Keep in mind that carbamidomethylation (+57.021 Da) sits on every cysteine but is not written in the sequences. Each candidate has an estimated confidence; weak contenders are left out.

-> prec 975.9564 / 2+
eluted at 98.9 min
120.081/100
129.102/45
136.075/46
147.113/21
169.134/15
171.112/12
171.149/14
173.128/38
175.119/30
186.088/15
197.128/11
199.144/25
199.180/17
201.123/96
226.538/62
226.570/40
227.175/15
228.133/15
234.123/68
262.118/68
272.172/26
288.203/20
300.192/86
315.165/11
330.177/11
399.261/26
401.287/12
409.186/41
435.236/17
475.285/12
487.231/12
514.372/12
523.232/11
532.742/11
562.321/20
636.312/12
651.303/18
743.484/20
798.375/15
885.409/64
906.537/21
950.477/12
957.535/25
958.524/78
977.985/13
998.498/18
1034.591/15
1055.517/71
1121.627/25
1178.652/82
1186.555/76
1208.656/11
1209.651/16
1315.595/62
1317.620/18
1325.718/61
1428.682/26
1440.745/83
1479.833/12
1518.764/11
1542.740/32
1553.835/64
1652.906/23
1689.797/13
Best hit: NFFNLEMGISFSEYPR
Reliability: 99%
Modifications: none | Chemical formula: C90H127N21O26S | Precursor error: +0.0 ppm | Precursor neutral mass: 1949.898 Da | Order not fixed by the main ion series: N1-F2, S12-E13
Assignments: imm(F) = 120.081, imm(Y) = 136.075, y(1) = 175.119, a(2) = 234.123, b(2) = 262.118, y(2) = 272.172, b(3) = 409.186, y(3) = 435.236, b(4) = 523.232, b(5) = 636.312, y(5) = 651.303, y(6) = 798.375, y(7) = 885.409, y(8) = 998.498, y(9) = 1055.517, y(10) = 1186.555, y(11) = 1315.595, y(12) = 1428.682, y(13) = 1542.740, y(14) = 1689.797

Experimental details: Biological source: Fervidobacterium pennivorans DSM 9078. Sample conditions: strain: DSM 9078; genome: CP003260. Proteins were subjected to digestion with trypsin. The experiment used Orbitrap Exploris 480 as its mass spectrometer.